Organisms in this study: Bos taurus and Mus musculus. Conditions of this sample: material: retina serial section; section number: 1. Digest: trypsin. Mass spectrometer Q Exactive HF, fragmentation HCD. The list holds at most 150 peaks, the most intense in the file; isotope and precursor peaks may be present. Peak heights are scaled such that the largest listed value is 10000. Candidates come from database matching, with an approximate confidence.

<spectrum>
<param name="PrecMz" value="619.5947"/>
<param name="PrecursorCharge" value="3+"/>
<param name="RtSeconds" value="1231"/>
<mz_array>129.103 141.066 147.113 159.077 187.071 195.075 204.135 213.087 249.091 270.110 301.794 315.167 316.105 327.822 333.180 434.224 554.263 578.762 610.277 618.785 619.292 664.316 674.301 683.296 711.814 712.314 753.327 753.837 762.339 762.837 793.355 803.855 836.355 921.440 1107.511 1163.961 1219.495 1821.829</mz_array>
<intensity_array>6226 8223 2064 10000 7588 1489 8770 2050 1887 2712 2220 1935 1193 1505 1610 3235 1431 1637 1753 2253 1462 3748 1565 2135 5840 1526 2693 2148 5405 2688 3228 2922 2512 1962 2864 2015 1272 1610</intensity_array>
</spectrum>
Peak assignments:
- 147.113: y1+
- 204.135: y2+
- 333.180: y3+
- 434.224: y4+
- 664.316: y6+
- 793.355: y7+
- 921.440: y8+
- 1107.511: y10+
- 554.263: y10++
- 683.296: y12++
- 711.814: y13++
- 762.339: y14++
- 187.071: b2+
- 129.103: y1-H2O+
- 315.167: y3-H2O+
- 610.277: y11-NH3++
- 674.301: y12-H2O++
- 753.327: y14-H2O++
- 270.110: b3-CH4SO+
- 159.077: a2+
- 249.091: M(ox)T internal
- 712.314: y13++ iso1
- 762.837: y14++ iso1
Putative IDs:
* GEM(ox)TGEEGEKETETEGK 99%
Elemental formula: C72H117N19O36S | Matched intensity: 71% | Organism: Mus musculus | Observed mass: 1855.762 Da